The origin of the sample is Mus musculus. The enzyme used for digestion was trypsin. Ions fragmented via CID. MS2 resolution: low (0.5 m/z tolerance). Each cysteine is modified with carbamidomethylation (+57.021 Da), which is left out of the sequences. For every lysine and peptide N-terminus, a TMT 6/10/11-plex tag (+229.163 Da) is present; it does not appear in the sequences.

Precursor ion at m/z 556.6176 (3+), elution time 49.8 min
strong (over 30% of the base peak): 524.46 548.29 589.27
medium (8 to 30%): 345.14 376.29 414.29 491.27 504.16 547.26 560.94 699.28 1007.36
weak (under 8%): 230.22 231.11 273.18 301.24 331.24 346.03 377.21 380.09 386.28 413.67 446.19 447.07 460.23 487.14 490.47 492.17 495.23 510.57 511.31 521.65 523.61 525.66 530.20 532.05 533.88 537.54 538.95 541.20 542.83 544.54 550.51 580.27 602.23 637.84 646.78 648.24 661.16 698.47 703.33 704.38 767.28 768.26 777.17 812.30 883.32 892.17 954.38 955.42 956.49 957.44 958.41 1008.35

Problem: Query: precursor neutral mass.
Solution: 1666.831 Da. Working: subtract the proton mass 1.00728 from the m/z, then multiply by 3.

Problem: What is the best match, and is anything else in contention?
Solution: TETSEDDLGDK (prob. 99%)

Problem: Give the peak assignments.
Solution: y1 = 376.29, y1 iso1 = 377.21, b2 = 460.23, y2 = 491.27, y2 iso1 = 492.17, b7-H2O 2+ = 495.23, b7 2+ = 504.16, y3-H2O = 530.20, y3 = 548.29, b8 2+ = 560.94, b9-H2O 2+ = 580.27, b9 2+ = 589.27, b10-H2O 2+ = 637.84, b10 2+ = 646.78, b7 = 1007.36, b7 iso1 = 1008.35

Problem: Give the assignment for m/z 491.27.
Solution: m/z 491.27 corresponds to y2, i.e. the last 2 residues (DK), charge 1+.

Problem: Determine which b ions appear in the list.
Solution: b2, b7, b8, b9 and b10.

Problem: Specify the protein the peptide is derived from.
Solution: Receptor expression-enhancing protein 2 (Reep2, Q8VCD6), residues 207 to 217.